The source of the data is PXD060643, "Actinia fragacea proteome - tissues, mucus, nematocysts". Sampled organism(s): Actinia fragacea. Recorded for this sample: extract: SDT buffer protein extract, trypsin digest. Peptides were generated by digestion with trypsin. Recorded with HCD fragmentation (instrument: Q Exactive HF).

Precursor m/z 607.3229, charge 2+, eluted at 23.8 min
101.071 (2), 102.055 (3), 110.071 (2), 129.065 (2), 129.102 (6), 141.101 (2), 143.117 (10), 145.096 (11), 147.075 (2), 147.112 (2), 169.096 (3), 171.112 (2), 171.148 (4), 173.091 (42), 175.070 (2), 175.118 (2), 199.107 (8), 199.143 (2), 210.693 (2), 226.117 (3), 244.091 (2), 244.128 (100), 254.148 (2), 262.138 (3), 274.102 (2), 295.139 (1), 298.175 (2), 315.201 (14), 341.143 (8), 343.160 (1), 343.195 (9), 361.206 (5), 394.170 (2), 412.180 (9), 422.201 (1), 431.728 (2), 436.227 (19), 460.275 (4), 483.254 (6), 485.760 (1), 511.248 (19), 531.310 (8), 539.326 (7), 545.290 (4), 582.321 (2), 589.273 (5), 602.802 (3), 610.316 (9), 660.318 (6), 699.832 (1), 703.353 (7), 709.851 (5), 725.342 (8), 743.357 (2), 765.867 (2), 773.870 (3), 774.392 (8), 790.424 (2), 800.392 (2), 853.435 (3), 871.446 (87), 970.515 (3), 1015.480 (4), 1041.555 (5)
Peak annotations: 147.112: y1 +K, 262.138: y2 +D, 361.206: y3 +V, 460.275: y4 +V, 531.310: y5 +A, 703.353: y7 +GD, 774.392: y8 +A, 871.446: y9 +P, 436.227: y9 2+, 970.515: y10 +V, 485.760: y10 2+, 1041.555: y11 +A, 173.091: b2 +TA, 244.128: b3 +A, 343.195: b4 +V, 853.435: b10, 129.102: y1-H2O, 226.117: b3-H2O, 145.096: a2, 315.201: a4, 101.071: internal AG-CO, 129.065: internal AG, 141.101: internal PA-CO, 143.117: internal AV-CO, 169.096: internal PA, 171.112: internal AV, 171.148: internal VV-CO, 199.143: internal VV, 244.091: internal AGD, 341.143: internal PAGD, 343.160: internal GDAV, 412.180: internal PAGDA, 511.248: internal PAGDAV
Top hit: TAAVPAGDAVVDK
Est. probability: 99%
Mods: none | Elemental formula: C52H88N14O19 | Calculated monoisotopic mass: 1212.6350 Da | Mass error: -3.1 ppm | Intensity explained: 80% | Backbone bonds with an ion: 10 of 12 | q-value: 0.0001 | Measured neutral mass: 1212.631 Da | Specificity: one end was not made by the enzyme | Order taken from the database: T1-A2, G7-D8